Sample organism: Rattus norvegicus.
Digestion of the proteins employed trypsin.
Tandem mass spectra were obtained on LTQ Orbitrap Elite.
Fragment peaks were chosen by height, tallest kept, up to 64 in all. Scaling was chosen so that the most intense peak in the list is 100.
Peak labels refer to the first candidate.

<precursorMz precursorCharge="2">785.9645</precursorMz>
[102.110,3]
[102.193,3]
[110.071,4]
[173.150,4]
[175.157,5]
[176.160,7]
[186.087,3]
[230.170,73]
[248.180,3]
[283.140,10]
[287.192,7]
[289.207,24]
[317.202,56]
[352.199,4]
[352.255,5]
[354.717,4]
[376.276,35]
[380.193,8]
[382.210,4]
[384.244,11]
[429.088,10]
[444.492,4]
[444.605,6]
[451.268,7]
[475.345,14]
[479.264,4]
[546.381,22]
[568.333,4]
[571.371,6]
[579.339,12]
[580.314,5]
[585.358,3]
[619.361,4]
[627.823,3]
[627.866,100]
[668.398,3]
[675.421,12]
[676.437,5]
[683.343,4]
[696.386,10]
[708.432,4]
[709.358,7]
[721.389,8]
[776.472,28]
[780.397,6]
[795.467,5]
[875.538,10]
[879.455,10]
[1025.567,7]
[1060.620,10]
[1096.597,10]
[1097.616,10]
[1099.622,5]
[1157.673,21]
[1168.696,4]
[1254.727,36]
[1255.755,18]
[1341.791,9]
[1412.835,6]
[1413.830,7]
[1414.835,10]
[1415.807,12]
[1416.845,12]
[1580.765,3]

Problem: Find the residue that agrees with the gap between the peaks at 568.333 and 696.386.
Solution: Spacing 128.053 -> glutamine (Q), residue mass 128.059.

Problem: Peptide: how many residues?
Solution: A total of 11 residues.

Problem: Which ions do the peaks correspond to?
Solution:
int GQ 186.087
intact tag 230.170
int PGQ 283.140
a1 289.207
b1 317.202
y1 376.276
int PPGQ 380.193
int PGQV 382.210
y2 475.345
int PPGQV 479.264
y3 546.381
b4 568.333
y9^2 579.339
y10-17^2 619.361
y10^2 627.866
y4 675.421
b5 696.386
y5 776.472
y6 875.538
y8 1060.620
y9 1157.673
y10 1254.727

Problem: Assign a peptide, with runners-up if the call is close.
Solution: [+229.1629]-SPPGQVTEAVK[+229.1629]
Estimated confidence: high
Next best: -

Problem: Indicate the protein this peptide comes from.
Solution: Aldo-keto reductase family 1 member B1 (Akr1b1, P07943), residues 23 to 33 (other genes whose proteins hold it: 2).

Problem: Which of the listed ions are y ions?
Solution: y1, y2, y3, y4, y5, y6, y8, y9 and y10.

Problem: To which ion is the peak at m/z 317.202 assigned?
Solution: m/z 317.202 is due to b1, that is, the first residue (S), charge 1+.